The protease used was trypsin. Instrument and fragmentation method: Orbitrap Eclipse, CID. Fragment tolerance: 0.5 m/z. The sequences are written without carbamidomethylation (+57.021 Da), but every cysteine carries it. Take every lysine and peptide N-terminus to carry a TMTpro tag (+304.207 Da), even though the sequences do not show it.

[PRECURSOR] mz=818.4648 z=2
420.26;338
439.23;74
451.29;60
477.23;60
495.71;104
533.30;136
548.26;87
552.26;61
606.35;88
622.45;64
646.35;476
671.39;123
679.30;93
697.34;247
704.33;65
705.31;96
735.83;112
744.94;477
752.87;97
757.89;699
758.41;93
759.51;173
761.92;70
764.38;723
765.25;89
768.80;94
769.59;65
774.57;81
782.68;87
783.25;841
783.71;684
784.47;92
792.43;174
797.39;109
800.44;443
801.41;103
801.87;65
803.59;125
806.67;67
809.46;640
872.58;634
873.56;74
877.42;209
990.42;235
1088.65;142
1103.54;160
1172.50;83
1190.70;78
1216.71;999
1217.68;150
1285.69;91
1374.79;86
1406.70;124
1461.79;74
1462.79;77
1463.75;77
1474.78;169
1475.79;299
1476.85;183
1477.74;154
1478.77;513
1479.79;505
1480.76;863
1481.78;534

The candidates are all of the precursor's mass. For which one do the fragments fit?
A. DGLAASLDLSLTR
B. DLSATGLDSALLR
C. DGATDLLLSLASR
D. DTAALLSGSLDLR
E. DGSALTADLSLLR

C. Matching b and y ions: 5 for A, 7 for B, 16 for C, 3 for D and 4 for E.

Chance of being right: 99%
Fragment matches: y12 = 1216.71; b5 = 764.38; prec-H2O 2+ = 809.46; y8 = 872.58; y6 = 646.35; b1 = 420.26; b7 = 990.42; b6 = 877.42; y7 = 759.51; b8 = 1103.54; y12 isotope = 1217.68; y10 = 1088.65; y5 = 533.30; b10-H2O = 1285.69; b5 isotope = 765.25; b3 = 548.26; b11 = 1374.79; b9 = 1190.70; b12 isotope = 1462.79; b12 = 1461.79; y8 isotope = 873.56; b2 = 477.23